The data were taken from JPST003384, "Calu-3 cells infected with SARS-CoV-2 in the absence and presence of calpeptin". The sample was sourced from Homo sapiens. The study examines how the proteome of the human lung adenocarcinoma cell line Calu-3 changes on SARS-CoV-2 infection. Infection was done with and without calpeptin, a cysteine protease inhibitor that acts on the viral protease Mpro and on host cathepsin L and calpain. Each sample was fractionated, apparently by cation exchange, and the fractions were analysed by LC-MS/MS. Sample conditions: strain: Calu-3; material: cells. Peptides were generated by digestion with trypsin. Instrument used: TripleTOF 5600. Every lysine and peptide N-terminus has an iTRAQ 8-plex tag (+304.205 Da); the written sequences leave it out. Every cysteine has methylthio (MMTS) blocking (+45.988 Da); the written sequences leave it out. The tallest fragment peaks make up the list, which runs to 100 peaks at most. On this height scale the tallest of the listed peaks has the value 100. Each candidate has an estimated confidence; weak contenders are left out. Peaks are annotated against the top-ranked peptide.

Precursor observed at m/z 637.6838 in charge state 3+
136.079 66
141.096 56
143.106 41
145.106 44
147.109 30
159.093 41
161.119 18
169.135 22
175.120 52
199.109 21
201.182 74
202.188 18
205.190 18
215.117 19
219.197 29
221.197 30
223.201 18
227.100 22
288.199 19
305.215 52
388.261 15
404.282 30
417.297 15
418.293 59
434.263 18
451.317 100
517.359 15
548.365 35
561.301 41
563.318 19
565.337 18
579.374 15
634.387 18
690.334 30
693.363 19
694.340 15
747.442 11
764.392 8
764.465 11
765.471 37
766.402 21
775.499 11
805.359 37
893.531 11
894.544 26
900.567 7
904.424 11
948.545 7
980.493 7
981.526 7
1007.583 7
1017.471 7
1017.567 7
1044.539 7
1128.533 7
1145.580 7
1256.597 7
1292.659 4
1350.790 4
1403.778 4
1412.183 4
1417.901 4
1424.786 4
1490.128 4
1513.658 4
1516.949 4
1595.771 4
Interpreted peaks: 175.120 is y1 | 288.199 is y2 | 690.334 is y6 | 805.359 is y7 | 904.424 is y8 | 418.293 is b1 | 765.471 is b4 | 1007.583 is b6 | 1128.533 is y10-18 | 634.387 is b3-18
Peptide: LFSLELVDESGEIR - near certain
Modified residues: only the fixed ones
Precursor mass error: -0.4 ppm
Matched intensity: 19%
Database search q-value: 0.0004
Source protein: Replication protein A 70 kDa DNA-binding subunit (RPA1, P27694)
Location: 221-234
Taxon: Homo sapiens
Neutral mass: 1910.030 Da
Order taken from the database: F2-L4, E5-L6, E9-E12